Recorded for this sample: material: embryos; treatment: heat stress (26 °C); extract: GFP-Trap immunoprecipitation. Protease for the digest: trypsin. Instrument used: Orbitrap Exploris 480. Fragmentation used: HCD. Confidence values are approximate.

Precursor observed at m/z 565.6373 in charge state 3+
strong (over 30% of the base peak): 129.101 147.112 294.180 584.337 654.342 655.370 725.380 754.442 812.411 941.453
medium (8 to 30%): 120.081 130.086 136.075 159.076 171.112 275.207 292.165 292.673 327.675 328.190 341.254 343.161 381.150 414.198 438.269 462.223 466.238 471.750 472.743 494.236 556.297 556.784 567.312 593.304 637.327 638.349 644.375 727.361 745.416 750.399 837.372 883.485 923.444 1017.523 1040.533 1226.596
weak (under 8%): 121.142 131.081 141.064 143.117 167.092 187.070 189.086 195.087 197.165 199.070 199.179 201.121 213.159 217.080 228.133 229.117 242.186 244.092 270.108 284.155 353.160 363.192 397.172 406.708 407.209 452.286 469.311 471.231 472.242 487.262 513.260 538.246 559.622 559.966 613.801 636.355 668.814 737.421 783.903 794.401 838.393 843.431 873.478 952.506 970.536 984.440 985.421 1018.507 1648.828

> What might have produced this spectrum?
#1 KLVQDAVESASEYKK, probability 0.99

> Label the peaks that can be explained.
129.101  y1-H2O
130.086  y1-NH3
131.081  int(SA-CO)
136.075  immonium Y
141.064  int(SA-H2O)
143.117  int(AV-CO)
147.112  y1
159.076  int(SA)
171.112  int(AV)
187.070  int(DA)
189.086  int(ES-CO)
199.070  int(ES-H2O)
201.121  int(VE-CO)
213.159  int(LV)
217.080  int(ES)
228.133  int(VQ)
229.117  int(VE)
242.186  b2
244.092  int(QD)
275.207  y2
284.155  y4 2+
292.165  int(YK)
292.673  b5 2+
327.675  y5 2+
328.190  b6 2+
341.254  b3
343.161  int(VQD)
363.192  y6 2+
406.708  y7 2+
414.198  int(VQDA)
438.269  y3
452.286  b4-NH3
462.223  y8-H2O 2+
469.311  b4
471.231  y8 2+
559.966  prec-NH3 3+
567.312  y4
584.337  b5
613.801  y11 2+
638.349  b6-NH3
654.342  y5
655.370  b6
668.814  y12-H2O 2+
725.380  y6
727.361  y13 2+
737.421  b7-NH3
754.442  b7
783.903  y14 2+
794.401  y7-H2O
812.411  y7
883.485  b8
923.444  y8-H2O
941.453  y8
952.506  b9-H2O
1040.533  y9
1226.596  y11

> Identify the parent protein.
Reticulon-like protein (ret-1, G5EDI2), residues 2839 to 2853.

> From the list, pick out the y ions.
y1, y2, y3, y4, y5, y6, y7, y8, y9, y11, y13 and y14.